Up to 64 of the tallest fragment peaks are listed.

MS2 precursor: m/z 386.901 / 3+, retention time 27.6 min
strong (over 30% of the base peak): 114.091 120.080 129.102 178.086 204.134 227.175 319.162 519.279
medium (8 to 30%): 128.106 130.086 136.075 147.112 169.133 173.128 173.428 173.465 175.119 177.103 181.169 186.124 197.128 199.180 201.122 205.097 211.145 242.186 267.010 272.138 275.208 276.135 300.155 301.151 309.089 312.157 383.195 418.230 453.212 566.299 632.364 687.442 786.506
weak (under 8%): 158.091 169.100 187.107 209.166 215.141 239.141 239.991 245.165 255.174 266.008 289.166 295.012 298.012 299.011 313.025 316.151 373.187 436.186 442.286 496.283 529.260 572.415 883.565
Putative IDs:
1. FGAPVN(deam)AILKK (99%)
Modified residues: deamidation on N6
Molecular formula: C55H91N13O14
Calculated monoisotopic mass: 1157.6808 Da
Share of listed intensity explained: 33%
Cleavages seen: 7 of 10
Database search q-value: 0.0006
Protein's organism: Fusobacterium nucleatum
Observed mass: 1157.681 Da
Stretches of unproven order: F1-G2, A7-L9
Fragment annotation:
120.080 → immonium F
129.102 → y1-H2O
130.086 → y1-NH3
147.112 → y1
177.103 → a2
205.097 → b2
275.208 → y2
276.135 → b3
300.155 → internal N(deam)AI
312.157 → internal PVN(deam)
373.187 → b4
383.195 → internal APVN(deam)
442.286 → y8²⁺
572.415 → y5
687.442 → y6
786.506 → y7
883.565 → y8

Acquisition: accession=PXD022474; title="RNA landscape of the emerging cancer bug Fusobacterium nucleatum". Origin (species): Fusobacterium nucleatum subsp. nucleatum ATCC 23726. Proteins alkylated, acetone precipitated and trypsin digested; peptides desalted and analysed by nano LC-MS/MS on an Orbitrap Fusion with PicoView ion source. Experimental condition: strain: ATCC 23726. The proteins were cleaved with trypsin. Acquisition details: instrument Orbitrap Fusion, fragmentation HCD.